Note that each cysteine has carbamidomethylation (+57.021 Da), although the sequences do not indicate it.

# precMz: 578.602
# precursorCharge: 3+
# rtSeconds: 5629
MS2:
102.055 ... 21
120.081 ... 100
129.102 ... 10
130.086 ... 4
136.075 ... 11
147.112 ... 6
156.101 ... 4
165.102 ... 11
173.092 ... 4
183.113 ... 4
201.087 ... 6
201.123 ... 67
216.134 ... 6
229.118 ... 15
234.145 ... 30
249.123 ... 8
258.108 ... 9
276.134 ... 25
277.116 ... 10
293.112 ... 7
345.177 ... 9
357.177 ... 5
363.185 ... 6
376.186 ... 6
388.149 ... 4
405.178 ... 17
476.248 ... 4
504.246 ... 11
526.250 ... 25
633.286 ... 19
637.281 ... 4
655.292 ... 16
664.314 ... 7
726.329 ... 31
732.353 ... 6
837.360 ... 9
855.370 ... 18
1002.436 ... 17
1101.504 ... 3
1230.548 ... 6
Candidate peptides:
1. DIFQEVFEAEYESK 99%
Modified residues: none
Formula: C79H112N16O28
Monoisotopic mass: 1732.7832 Da
Bonds covered: 12 of 13
Measured neutral mass: 1732.784 Da
Order taken from the database: D1-I2
Peak identities:
  102.055 immonium E
  120.081 immonium F
  129.102 y1-H2O+
  130.086 y1-NH3+
  136.075 immonium Y
  147.112 y1+
  173.092 y3-H2O++
  201.087 EA internal
  201.123 a2+
  216.134 y2-H2O+
  229.118 b2+
  234.145 y2+
  249.123 FE-CO internal
  258.108 QE internal
  276.134 FQ internal
  277.116 FE internal
  293.112 EY internal
  345.177 y3-H2O+
  357.177 QEV internal
  363.185 y3+
  376.186 b3+
  405.178 FQE internal
  476.248 a4+
  504.246 b4+
  526.250 y4+
  633.286 b5+
  637.281 y5-H2O+
  655.292 y5+
  726.329 y6+
  732.353 b6+
  837.360 y7-H2O+
  855.370 y7+
  1002.436 y8+
  1101.504 y9+
  1230.548 y10+

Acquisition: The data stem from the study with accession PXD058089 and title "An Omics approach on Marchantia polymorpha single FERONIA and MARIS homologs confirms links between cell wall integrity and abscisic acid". The sample was prepared from Marchantia polymorpha. Conditions of this sample: run type: fraction series; material: thallus with rhizoids; pooled conditions: Tak-1, Tak-2, Mpfer-1, Mpmri-1; extract: strong cation exchange fractionation; fraction: SCX fraction 7. Digestion enzyme: trypsin. Fragment spectra were generated by HCD and measured on Q Exactive Plus.